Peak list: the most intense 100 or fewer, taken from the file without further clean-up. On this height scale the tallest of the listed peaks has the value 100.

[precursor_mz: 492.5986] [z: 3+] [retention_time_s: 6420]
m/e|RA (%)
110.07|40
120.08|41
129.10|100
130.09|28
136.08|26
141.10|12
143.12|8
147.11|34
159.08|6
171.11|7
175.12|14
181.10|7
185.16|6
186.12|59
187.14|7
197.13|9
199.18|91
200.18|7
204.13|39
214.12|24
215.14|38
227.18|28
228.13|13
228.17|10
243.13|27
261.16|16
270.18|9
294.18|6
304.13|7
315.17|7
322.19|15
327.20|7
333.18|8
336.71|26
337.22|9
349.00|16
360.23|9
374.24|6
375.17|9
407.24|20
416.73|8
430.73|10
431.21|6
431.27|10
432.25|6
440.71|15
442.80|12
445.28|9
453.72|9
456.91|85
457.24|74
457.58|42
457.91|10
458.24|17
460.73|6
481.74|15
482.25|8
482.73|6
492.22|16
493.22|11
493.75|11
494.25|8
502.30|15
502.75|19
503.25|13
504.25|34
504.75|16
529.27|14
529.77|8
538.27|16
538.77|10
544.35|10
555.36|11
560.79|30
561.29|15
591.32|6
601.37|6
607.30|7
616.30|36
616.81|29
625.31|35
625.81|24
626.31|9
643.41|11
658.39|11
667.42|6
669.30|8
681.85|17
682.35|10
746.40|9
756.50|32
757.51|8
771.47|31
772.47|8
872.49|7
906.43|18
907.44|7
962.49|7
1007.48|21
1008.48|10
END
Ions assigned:
| m/z | ion |
|---|---|
| 147.11 | y1 |
| 204.13 | y2 |
| 333.18 | y3 |
| 432.25 | y4 |
| 746.40 | y6 |
| 906.43 | y7 |
| 453.72 | y7^2 |
| 1007.48 | y8 |
| 504.25 | y8^2 |
| 560.79 | y9^2 |
| 625.31 | y10^2 |
| 681.85 | y11^2 |
| 227.18 | b2 |
| 129.10 | y1-18 |
| 130.09 | y1-17 |
| 186.12 | y2-18 |
| 315.17 | y3-18 |
| 616.30 | y10-18^2 |
| 199.18 | a2 |
| 200.18 | a2 13C |
| 504.75 | y8^2 13C |
| 561.29 | y9^2 13C |
| 616.81 | y10-18^2 13C |
| 625.81 | y10^2 13C |
| 626.31 | y10^2 13C2 |
| 682.35 | y11^2 13C |
| 907.44 | y7 13C |
| 1008.48 | y8 13C |
Potential peptides:
* LLELTC(cam)EK(cam)VEGK - highly likely, 85%
* none of these - less likely, 15%
Modified residues: carbamidomethylation on C6 and carbamidomethylation on K8 | Molecular formula: C63H110N16O22S | Calculated mass: 1474.7701 Da | Mass error: +2.6 ppm | Share of listed intensity explained: 40% | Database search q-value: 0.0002 | Order not fixed by the main ion series: E7-K8

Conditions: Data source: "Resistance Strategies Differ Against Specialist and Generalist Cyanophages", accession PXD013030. The peptides result from digestion with trypsin. Run on Q Exactive, fragmented with HCD.